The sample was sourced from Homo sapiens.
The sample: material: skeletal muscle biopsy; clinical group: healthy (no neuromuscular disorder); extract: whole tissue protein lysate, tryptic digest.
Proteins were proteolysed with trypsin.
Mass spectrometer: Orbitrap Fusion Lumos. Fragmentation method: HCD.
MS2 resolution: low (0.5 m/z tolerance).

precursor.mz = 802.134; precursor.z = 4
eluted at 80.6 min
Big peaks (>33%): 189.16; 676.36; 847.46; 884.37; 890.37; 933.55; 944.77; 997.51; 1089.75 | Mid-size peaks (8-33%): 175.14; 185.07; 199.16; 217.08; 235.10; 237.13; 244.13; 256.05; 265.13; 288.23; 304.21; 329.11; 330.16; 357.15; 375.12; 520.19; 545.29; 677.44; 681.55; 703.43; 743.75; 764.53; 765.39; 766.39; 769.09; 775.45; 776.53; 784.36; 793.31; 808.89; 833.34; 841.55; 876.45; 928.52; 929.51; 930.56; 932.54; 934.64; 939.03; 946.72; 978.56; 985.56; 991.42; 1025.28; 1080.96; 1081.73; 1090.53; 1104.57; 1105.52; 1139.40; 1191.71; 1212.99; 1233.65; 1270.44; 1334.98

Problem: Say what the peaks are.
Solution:
| m/z | ion |
|---|---|
| 175.14 | y1 |
| 189.16 | a2 |
| 199.16 | b2-H2O |
| 217.08 | b2 |
| 288.23 | y2 |
| 357.15 | b4-H2O |
| 375.12 | b4 |
| 520.19 | b5-H2O |
| 545.29 | y5 |
| 676.36 | y6 |
| 677.44 | y6 isotope |
| 681.55 | y13++ |
| 775.45 | y7 |
| 776.53 | y7 isotope |
| 808.89 | y22+++ |
| 847.46 | y23+++ |
| 876.45 | y8 |
| 890.37 | y24+++ |
| 929.51 | b8 |
| 933.55 | y9 |
| 934.64 | y9 isotope |
| 944.77 | y25+++ |
| 997.51 | y27+++ |
| 1025.28 | y19++ |
| 1089.75 | y20++ |
| 1104.57 | y11 |
| 1105.52 | y11 isotope |
| 1139.40 | y21++ or b10-H2O |
| 1233.65 | y12 |
| 1270.44 | y23++ |
| 1334.98 | y24++ |

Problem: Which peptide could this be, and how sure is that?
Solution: DTGTYEDFVEGLRVFDKEGNGTVMGAELR (prob. 99%)

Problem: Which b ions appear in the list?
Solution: b2, b4 and b8.

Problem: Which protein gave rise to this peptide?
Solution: Myosin light chain 3 (MYL3, P08590), residues 126 to 154.